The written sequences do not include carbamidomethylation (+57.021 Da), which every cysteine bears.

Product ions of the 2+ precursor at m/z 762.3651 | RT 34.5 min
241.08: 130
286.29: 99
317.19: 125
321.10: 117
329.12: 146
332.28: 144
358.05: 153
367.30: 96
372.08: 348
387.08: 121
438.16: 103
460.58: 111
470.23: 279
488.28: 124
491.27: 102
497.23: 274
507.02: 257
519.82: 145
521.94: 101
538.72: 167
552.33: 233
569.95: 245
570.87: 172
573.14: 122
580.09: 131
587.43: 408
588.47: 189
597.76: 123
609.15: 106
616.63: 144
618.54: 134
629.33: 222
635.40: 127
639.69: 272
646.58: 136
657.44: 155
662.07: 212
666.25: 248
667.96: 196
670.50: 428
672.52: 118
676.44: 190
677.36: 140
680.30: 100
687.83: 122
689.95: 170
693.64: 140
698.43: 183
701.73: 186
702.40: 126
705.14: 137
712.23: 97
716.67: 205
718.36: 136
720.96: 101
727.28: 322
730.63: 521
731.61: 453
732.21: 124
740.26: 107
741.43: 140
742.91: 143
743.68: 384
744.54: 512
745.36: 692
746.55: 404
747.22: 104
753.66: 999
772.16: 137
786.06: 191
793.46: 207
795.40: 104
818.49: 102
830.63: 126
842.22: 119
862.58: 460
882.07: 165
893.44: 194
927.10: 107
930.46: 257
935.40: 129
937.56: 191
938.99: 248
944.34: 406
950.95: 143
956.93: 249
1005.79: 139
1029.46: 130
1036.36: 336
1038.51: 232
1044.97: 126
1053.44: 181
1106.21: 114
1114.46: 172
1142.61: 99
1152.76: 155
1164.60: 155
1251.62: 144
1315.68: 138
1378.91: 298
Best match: AHYVM[Oxidation]LNVECSGK (90%)
Monoisotopic mass: 1522.6908 Da; Observed mass: 1522.716 Da
Annotated peaks: b3 = 372.08, y5 = 580.09, y12++ = 727.28, precursor-H2O++ = 753.66, y7 = 793.46, b8 = 944.34, y9 = 1053.44, y11 = 1315.68

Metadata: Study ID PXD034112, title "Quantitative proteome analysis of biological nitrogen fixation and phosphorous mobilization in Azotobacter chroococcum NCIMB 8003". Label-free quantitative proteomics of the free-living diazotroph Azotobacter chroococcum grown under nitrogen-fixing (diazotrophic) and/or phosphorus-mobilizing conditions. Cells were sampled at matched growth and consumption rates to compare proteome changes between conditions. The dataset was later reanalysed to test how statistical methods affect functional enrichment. Experimental condition: organism: Azotobacter chroococcum; strain: NCIMB 8003; material: cells. Protease: trypsin. Recorded with CID fragmentation (instrument: Orbitrap Fusion). Expect fragment mass errors of up to 0.5 m/z.